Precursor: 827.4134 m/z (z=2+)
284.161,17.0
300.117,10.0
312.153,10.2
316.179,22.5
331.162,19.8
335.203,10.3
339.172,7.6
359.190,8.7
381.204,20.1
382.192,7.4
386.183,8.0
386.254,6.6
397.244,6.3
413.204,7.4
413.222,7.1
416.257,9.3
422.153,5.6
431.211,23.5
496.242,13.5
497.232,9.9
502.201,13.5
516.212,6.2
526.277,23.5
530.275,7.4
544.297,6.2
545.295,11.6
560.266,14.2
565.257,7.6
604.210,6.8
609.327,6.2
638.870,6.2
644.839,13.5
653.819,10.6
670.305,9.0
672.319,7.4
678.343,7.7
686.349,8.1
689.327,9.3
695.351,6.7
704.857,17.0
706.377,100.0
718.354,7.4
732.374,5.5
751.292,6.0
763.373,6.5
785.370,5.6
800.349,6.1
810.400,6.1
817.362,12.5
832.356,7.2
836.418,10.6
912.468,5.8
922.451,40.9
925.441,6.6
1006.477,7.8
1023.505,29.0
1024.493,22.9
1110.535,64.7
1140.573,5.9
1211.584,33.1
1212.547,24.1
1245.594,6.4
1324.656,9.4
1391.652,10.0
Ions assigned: 496.24 = y_4, 609.33 = y_5, 706.38 = y_6, 922.45 = y_8, 1023.51 = y_9, 1110.54 = y_10, 1211.58 = y_11, 1324.66 = y_12, 544.30 = b_5, 732.37 = b_7, 1006.48 = y_9-NH3, 704.86 = y_13-NH3(2+), 312.15 = b_3-H2O, 1140.57 = b_11-H2O, 413.20 = int PLDS, 431.21 = int DTLT
Assignment: LDTLTSTSEPLDSFK
Probability correct: 99%
Precursor mass error: -1.4 ppm
Matched intensity: 44%
Cleavages seen: 8 of 14
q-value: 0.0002
Protein: Actin-like 11 (Actl11, Q9D5V1)
Residues: 343-357
Measured neutral mass: 1652.812 Da

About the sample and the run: The sample analysed here came from Mus musculus. Experimental condition: material: sperm from caudal epididymis; time: 8 weeks old; multiplexed genotypes: Tmem232 knockout and wild type. Digestion of the proteins employed trypsin. The spectra were recorded on timsTOF Pro. Processing: isotope clusters collapsed and converted to charge 1; other peaks left as measured.